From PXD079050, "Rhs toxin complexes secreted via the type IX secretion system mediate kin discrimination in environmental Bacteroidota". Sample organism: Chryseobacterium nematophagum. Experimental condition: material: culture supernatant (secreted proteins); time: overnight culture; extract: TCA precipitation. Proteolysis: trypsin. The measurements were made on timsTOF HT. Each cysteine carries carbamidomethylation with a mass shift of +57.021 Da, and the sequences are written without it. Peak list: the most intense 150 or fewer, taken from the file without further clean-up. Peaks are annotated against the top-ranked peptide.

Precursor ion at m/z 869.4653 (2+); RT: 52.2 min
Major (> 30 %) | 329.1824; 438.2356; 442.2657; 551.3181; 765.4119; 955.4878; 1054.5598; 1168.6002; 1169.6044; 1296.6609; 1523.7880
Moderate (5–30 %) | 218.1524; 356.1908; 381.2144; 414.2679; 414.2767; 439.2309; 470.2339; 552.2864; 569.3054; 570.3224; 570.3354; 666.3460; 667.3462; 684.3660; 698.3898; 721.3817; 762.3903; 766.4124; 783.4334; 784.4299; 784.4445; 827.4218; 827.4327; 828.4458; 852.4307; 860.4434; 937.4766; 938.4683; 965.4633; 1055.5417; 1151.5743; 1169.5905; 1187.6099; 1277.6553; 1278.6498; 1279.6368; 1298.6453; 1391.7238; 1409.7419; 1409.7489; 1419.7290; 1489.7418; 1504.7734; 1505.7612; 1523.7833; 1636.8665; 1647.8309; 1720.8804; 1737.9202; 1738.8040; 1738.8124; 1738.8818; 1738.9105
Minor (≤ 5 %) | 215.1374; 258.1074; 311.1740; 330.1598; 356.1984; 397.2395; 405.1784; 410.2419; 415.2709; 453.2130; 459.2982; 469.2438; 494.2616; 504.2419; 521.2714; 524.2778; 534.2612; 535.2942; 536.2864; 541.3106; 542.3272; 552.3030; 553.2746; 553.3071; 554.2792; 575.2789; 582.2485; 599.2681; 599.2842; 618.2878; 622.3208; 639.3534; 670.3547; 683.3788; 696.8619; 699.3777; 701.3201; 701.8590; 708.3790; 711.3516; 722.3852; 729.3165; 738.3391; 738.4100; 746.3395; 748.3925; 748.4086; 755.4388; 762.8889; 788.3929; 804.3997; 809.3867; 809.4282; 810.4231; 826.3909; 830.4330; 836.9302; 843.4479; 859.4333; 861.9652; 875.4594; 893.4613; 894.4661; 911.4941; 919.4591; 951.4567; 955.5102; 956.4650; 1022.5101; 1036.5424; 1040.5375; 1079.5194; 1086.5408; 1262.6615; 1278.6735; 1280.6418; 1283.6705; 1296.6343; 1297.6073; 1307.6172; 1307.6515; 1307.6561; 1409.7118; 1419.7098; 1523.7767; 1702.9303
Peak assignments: 215.1374: b2; 218.1524: y2; 258.1074: internal-QE; 311.1740: b3-H2O; 329.1824: b3; 356.1908: internal-NIQ; 381.2144: y3; 405.1784: internal-QEF; 414.2679: a4; 415.2709: a4 iso1; 438.2356: y4; 442.2657: b4; 469.2438: y8-H2O++; 470.2339: internal-NIQN; 504.2419: internal-VQEF; 542.3272: a5; 551.3181: y5; 570.3224: b5; 684.3660: b6; 696.8619: y12-NH3++; 698.3898: y6; 755.4388: a7; 762.3903: y13++; 762.8889: y13++ iso1; 783.4334: b7; 784.4299: b7 iso1; 809.4282: y7-H2O; 827.4327: y7; 860.4434: prec-H2O++; 911.4941: b8; 937.4766: y8-H2O; 938.4683: y8-NH3; 955.4878: y8; 1036.5424: y9-H2O; 1040.5375: b9; 1054.5598: y9; 1151.5743: y10-NH3; 1168.6002: y10; 1169.6044: y10 iso1; 1187.6099: b10; 1278.6498: y11-H2O; 1279.6368: y11-NH3; 1280.6418: y11-NH3 iso1; 1283.6705: b11-NH3; 1296.6609: y11; 1391.7238: y12-H2O; 1409.7419: y12; 1505.7612: y13-H2O; 1523.7833: y13; 1636.8665: y14; 1737.9202: prec
What it could be:
1) TINIQNVQEFIGYAK - 99%
Modified residues: none
Calculated mass: 1736.9097 Da
Explained intensity: 59%
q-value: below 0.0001
Residues whose order the peaks leave open: A14-K15